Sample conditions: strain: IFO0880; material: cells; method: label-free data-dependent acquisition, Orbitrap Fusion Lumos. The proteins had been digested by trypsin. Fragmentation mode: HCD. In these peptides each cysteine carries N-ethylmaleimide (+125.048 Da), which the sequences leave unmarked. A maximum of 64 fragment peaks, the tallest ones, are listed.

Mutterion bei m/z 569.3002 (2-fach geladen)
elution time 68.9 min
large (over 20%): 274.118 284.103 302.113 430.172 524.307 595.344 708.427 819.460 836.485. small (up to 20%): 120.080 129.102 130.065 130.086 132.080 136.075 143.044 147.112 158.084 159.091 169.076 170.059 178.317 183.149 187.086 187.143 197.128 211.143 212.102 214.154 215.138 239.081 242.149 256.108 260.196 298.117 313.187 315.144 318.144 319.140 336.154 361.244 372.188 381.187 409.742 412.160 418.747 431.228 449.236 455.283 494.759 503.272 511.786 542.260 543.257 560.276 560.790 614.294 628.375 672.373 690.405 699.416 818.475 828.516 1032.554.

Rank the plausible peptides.
- DWQLAYTLK | very high

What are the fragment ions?
m/z 147.112: y1
m/z 260.196: y2
m/z 361.244: y3
m/z 524.307: y4
m/z 595.344: y5
m/z 708.427: y6
m/z 836.485: y7
m/z 418.747: y7^2
m/z 511.786: y8^2
m/z 302.113: b2
m/z 430.172: b3
m/z 543.257: b4
m/z 614.294: b5
m/z 129.102: y1-H2O
m/z 130.086: y1-NH3
m/z 818.475: y7-H2O
m/z 819.460: y7-NH3
m/z 409.742: y7-H2O^2
m/z 503.272: y8-NH3^2
m/z 284.103: b2-H2O
m/z 412.160: b3-H2O
m/z 274.118: a2
m/z 560.790: precursor-NH3^2
m/z 187.143: int TL-CO
m/z 197.128: int TL-H2O
m/z 214.154: int QL-CO
m/z 215.138: int TL
m/z 242.149: int QL
m/z 313.187: int QLA
m/z 315.144: int WQ
m/z 318.144: int AYT-H2O
m/z 336.154: int AYT
m/z 449.236: int LAYT
m/z 136.075: Imm-Y
m/z 159.091: Imm-W

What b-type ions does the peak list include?
b2, b3, b4 and b5.